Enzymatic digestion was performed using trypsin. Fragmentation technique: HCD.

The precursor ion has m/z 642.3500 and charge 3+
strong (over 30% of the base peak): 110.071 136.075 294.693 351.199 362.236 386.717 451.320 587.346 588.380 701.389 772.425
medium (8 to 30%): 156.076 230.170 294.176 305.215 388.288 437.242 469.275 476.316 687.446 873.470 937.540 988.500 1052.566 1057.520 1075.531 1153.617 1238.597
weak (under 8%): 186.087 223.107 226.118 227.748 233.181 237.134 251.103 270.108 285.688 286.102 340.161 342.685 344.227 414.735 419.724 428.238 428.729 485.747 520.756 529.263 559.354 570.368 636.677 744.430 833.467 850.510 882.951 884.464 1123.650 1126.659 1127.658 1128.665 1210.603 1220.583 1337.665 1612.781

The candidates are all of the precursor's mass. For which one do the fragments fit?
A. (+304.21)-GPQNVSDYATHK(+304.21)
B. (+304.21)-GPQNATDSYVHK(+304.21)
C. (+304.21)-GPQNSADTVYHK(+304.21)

Answer B: (+304.21)-GPQNATDSYVHK(+304.21).

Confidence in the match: 99%
Assigned peaks: 110.071 (imm. H); 136.075 (imm. Y); 186.087 (int(NA)); 223.107 (int(SY-28)); 226.118 (int(PQ)); 237.134 (int(VH)); 251.103 (int(SY)); 294.693 (y2^2+); 305.215 (whole tag); 340.161 (int(PQN)); 344.227 (y3^2+); 362.236 (b1); 451.320 (y1); 469.275 (y5^2+); 559.354 (a3); 570.368 (y2-18); 587.346 (b3); 588.380 (y2); 636.677 (parent-17^3+); 687.446 (y3); 701.389 (b4); 744.430 (a5); 772.425 (b5); 850.510 (y4); 873.470 (b6); 937.540 (y5); 988.500 (b7); 1052.566 (y6); 1057.520 (b8-18); 1075.531 (b8); 1153.617 (y7); 1210.603 (a9); 1220.583 (b9-18); 1238.597 (b9); 1337.665 (b10)